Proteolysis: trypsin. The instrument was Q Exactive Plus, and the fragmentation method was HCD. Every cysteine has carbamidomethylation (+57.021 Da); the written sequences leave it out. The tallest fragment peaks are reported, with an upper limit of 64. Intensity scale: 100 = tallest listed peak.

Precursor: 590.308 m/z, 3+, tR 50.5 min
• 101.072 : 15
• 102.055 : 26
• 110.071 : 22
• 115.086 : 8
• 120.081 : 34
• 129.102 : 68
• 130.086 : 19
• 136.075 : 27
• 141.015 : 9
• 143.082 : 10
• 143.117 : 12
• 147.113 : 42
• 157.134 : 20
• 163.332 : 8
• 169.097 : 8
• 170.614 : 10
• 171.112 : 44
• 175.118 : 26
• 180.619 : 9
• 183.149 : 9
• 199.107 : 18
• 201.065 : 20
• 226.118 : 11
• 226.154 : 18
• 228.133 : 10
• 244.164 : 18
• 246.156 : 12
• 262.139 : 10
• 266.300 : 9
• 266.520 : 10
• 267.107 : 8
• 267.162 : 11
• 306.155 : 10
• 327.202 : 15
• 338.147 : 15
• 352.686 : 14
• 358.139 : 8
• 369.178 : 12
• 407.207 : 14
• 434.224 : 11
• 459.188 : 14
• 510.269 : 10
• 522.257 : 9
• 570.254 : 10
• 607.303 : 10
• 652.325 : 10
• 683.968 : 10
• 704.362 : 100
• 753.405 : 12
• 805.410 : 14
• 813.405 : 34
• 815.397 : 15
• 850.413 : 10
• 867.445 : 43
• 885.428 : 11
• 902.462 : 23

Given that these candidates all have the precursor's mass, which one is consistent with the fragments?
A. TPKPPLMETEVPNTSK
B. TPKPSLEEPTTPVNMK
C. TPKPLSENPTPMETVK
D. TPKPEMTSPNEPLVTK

Answer: C

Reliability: 0.99
Peak identities: y6 = 704.362, y1-H2O = 129.102, a2 = 171.112, b8 = 867.445, y1 = 147.113, imm E = 102.055, y8 = 902.462, y1-NH3 = 130.086, b2 = 199.107, b3 = 327.202, y7 = 805.410, y6(2+) = 352.686, internal-TPME = 459.188, b7 = 753.405, b8(2+) = 434.224, y8-NH3 = 885.428, y5 = 607.303, internal-PME = 358.139